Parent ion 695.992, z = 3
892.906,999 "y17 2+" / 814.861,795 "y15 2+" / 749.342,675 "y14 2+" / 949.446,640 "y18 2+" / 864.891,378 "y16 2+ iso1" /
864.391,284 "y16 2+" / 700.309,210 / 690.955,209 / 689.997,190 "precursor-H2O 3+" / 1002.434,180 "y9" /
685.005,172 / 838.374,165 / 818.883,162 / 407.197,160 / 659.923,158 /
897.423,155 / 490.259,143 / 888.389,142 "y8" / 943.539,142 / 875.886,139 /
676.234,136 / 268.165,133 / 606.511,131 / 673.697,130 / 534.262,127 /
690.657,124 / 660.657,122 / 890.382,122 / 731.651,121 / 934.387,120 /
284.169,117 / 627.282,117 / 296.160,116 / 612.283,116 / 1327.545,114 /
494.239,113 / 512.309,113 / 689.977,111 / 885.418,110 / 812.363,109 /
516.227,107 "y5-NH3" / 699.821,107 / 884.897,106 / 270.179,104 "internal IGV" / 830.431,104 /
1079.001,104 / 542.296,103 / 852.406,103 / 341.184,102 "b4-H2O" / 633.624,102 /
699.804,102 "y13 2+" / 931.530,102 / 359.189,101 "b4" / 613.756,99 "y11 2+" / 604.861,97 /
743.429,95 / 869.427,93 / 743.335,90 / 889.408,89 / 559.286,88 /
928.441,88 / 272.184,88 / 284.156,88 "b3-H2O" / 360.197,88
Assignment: STIGVMVTASHNPEEDN(+0.98)GVK
ID confidence: 80%

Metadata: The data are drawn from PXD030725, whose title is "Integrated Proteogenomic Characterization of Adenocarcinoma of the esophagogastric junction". The sample analysed here came from Homo sapiens. Tissue ground under liquid nitrogen, lysed, TCA precipitated, trypsin digested; phosphopeptides enriched by IMAC; nanoElute reversed-phase gradient, timsTOF Pro in PASEF mode. The sample: material: esophagogastric junction tissue. Protease: trypsin.